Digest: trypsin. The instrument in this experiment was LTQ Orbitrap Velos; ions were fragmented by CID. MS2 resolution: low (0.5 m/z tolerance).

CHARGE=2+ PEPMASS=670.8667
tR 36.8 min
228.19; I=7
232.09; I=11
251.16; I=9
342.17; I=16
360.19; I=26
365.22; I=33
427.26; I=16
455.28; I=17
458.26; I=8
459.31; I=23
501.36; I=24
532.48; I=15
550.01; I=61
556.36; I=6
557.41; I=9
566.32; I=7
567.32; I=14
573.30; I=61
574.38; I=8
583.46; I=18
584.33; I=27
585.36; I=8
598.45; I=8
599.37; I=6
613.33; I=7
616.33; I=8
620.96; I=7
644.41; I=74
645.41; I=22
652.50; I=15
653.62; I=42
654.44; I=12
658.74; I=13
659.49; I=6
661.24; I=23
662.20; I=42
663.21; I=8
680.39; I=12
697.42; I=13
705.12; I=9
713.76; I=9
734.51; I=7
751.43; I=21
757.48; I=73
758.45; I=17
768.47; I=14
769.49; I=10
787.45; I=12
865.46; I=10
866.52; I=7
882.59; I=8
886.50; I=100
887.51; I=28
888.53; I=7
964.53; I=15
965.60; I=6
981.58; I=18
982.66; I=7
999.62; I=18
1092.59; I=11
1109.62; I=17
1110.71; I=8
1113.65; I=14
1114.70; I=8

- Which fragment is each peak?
  232.09 y2; 360.19 y3; 459.31 y4; 573.30 y5; 644.41 y6; 757.48 y7; 886.50 y8; 999.62 y9; 1113.65 y10; 557.41 y10++; 228.19 b2; 342.17 b3; 455.28 b4; 584.33 b5; 697.42 b6; 768.47 b7; 882.59 b8; 981.58 b9; 1109.62 b10; 566.32 b5-H2O; 567.32 b5-NH3; 680.39 b6-NH3; 751.43 b7-NH3; 865.46 b8-NH3; 964.53 b9-NH3; 1092.59 b10-NH3; 427.26 a4; 662.20 precursor-H2O++; 574.38 y5 M+1; 585.36 b5 M+1; 645.41 y6 M+1; 758.45 y7 M+1; 866.52 b8-NH3 M+1; 887.51 y8 M+1; 965.60 b9-NH3 M+1; 982.66 b9 M+1; 1110.71 b10 M+1; 1114.70 y10 M+1

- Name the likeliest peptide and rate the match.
  #1 LNNLELANVQGR | almost certain, 99%

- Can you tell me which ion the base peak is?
  It is y8 at m/z 886.50: the last 8 residues (ELANVQGR), charge 1+.